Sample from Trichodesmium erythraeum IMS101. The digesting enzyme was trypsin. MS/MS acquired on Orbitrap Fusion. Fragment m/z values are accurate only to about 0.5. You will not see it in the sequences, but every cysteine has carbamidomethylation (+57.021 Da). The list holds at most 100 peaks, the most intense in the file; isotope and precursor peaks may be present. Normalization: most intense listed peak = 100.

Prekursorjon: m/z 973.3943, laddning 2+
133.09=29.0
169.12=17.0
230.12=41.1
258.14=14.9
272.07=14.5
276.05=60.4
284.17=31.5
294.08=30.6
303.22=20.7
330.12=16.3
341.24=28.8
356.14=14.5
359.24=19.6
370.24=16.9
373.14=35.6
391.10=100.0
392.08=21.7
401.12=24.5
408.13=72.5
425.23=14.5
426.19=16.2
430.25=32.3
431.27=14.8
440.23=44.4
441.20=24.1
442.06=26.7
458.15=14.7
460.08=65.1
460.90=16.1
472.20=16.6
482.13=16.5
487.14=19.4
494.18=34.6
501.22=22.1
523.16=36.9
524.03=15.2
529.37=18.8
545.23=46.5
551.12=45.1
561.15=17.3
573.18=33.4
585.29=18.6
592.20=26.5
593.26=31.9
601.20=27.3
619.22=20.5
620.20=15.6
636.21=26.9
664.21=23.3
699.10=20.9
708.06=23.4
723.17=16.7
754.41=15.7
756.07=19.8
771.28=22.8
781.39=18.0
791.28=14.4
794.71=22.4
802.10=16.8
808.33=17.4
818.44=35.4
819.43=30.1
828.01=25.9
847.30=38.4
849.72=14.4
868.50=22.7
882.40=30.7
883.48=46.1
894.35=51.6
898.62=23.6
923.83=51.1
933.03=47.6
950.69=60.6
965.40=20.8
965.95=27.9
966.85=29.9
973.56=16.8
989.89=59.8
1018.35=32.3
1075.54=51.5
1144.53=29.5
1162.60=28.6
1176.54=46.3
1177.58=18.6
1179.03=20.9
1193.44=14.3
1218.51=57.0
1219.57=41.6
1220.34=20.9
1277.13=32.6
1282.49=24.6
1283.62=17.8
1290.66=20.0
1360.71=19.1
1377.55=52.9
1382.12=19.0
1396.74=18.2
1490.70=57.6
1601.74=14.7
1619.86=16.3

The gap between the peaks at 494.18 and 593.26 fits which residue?
The two peaks differ by 99.08; this matches valine (V), residue mass 99.07.

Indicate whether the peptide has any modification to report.
Yes, modified as follows: oxidation on M16.

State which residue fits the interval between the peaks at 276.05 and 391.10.
Subtraction gives 115.05, which matches the residue mass of aspartate (D) (115.03).

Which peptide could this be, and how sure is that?
CDDCIGDEVTSTVAEM(ox)K
Probability correct: 99%

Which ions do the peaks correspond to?
133.09 (a1+) | 258.14 (b2-H2O+) | 276.05 (b2+) | 294.08 (y2+) | 373.14 (b3-H2O+) | 391.10 (b3+) | 392.08 (b3+ iso1) | 442.06 (y8++) | 494.18 (y4+) | 523.16 (a4+) | 551.12 (b4+) | 593.26 (y5+) | 636.21 (a5+) | 664.21 (b5+) | 781.39 (y7+) | 808.33 (a7+) | 882.40 (y8+) | 965.40 (b8+) | 1282.49 (y12+) | 1283.62 (y12+ iso1)

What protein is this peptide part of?
Phosphoglycerate kinase (pgk, Q10Z46), residues 94 to 110.

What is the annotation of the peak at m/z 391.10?
The ion b3+ gives the peak at m/z 391.10; it corresponds to the first 3 residues (CDD), charge 1+.

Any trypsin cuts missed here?
None were missed.